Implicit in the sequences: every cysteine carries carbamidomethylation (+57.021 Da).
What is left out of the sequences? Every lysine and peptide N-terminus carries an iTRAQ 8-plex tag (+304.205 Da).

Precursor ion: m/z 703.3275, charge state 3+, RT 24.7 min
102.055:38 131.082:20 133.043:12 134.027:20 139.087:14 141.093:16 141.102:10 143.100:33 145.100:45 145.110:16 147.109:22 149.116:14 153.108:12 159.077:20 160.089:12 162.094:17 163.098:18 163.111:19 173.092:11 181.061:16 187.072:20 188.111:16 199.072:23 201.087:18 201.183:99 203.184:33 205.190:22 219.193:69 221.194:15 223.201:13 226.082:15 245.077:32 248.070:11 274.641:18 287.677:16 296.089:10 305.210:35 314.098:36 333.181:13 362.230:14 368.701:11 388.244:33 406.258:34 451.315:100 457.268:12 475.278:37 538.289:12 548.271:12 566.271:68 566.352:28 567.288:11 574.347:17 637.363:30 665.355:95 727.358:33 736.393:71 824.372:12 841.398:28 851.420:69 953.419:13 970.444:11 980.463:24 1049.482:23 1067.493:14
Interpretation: TCVADESAEN[Deamidated]CDK (about even)
Neutral mass: 2106.961 Da
Peak annotations: 451.315 is y1, 841.398 is y4, 970.444 is y5, 406.258 is b1, 665.355 is b3, 736.393 is b4, 851.420 is b5, 980.463 is b6, 1067.493 is b7, 824.372 is y4-NH3, 953.419 is y5-NH3, 1049.482 is b7-H2O, 538.289 is a2, 637.363 is a3, 102.055 is imm. E, 133.043 is imm. C(cam), 305.210 is intact tag

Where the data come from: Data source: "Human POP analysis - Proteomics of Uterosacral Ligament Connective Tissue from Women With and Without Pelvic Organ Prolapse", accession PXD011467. The sample was obtained from Homo sapiens. Experimental condition: material: uterosacral ligament connective tissue. Proteins were cut into peptides with trypsin. These spectra were measured on Q Exactive.